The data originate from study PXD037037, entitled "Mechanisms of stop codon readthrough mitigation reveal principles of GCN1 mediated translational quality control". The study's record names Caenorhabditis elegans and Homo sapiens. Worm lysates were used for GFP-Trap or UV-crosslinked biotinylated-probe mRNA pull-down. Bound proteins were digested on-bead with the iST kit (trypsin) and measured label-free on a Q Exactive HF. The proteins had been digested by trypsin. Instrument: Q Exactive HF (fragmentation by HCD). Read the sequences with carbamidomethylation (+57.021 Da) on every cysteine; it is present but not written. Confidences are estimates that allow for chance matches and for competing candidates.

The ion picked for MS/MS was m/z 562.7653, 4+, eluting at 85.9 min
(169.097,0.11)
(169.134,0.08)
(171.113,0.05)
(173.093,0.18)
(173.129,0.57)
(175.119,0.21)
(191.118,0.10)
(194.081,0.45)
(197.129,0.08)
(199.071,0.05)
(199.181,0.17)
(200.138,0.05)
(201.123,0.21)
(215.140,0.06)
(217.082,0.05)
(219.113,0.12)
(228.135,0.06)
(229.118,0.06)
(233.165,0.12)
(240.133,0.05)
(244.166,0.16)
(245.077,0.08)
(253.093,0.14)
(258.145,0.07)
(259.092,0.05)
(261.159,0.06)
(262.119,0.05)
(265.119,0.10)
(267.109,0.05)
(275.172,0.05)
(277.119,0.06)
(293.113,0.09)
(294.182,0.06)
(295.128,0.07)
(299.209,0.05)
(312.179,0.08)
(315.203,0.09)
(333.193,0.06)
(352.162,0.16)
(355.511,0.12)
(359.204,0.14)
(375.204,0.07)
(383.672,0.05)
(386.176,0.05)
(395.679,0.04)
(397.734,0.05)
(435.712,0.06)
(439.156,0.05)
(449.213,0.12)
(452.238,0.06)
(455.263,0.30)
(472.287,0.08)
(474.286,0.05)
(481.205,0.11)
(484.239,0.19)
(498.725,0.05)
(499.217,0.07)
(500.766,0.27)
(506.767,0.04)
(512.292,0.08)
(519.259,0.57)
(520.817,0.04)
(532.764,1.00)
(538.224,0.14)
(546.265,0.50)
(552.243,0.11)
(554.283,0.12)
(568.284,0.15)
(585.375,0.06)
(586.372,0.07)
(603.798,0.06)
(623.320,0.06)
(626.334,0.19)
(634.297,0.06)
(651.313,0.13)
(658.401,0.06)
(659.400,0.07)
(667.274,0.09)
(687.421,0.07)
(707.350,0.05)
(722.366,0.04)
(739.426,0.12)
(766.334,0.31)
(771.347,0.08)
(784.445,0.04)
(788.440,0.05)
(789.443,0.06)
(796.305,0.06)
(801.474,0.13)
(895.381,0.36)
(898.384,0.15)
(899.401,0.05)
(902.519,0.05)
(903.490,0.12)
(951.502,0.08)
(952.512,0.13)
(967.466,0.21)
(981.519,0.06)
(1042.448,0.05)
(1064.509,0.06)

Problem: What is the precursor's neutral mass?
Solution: 2247.032 Da, obtained as 4 × (m/z − 1.00728).

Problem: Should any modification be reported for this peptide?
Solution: Yep: oxidation on M18.

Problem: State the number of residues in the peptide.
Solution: A total of 20 residues.

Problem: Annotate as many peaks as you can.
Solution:
240.133	int. AAP
258.145	y2-NH3+
275.172	y2+
294.182	int. PPV
352.162	b3+
355.511	y9+++
383.672	b7++
386.176	y6++
435.712	y7++
439.156	int. DHEG
449.213	int. PVHD
452.238	y8-CH4SO++
455.263	y4-CH4SO+
481.205	b4+
484.239	y8++
500.766	y9-CH4SO++
519.259	y4+
532.764	y9++
538.224	b5+
546.265	int. PPVHD
568.284	y10++
603.798	y11++
651.313	b6+
707.350	y6-CH4SO+
766.334	b7+
771.347	y6+
895.381	b8+
967.466	y8+
1042.448	b9+

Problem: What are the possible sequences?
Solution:
1. VDHEGLDEFAAPPVHDPM[+15.9949]QK (confidence 99%)
Likely also present: SLEEMDNQLNSLHR (3+), giving y1+ 175.119, b2+ 201.123, y2+ 312.179, y4+ 512.292, y5+ 626.334, y6+ 739.426, y8+ 981.519